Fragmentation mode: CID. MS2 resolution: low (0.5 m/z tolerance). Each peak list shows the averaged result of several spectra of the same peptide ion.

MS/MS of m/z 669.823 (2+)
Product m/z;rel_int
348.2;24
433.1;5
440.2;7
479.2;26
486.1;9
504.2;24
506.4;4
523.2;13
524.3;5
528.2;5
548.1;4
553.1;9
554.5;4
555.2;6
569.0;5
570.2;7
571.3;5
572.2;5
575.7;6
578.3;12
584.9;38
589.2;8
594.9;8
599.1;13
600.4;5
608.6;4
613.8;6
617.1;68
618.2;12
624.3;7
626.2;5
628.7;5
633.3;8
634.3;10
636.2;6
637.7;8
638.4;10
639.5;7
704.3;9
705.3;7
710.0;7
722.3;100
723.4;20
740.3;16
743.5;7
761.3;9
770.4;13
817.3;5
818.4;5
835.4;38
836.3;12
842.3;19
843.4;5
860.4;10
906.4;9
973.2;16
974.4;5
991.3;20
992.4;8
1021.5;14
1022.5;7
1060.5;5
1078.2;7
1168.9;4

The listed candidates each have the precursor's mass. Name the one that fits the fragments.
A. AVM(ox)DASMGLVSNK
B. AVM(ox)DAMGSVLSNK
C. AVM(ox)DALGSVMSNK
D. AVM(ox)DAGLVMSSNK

Answer: C
How many b and y ions does each candidate match? 13 for A, 12 for B, 17 for C and 11 for D.

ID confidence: secure, 99%
Matched peaks:
348.2	y3
479.2	y4
578.3	y5
722.3	y7
835.4	y8
906.4	y9
1021.5	y10
584.9	y11++
634.3	y12++
433.1	b4
504.2	b5
617.1	b6
761.3	b8
860.4	b9
991.3	b10
704.3	y7-H2O
817.3	y8-H2O
486.1	b5-H2O
842.3	b9-H2O
1060.5	b11-H2O
618.2	b6 13C
723.4	y7 13C
836.3	y8 13C
843.4	b9-H2O 13C
992.4	b10 13C
1022.5	y10 13C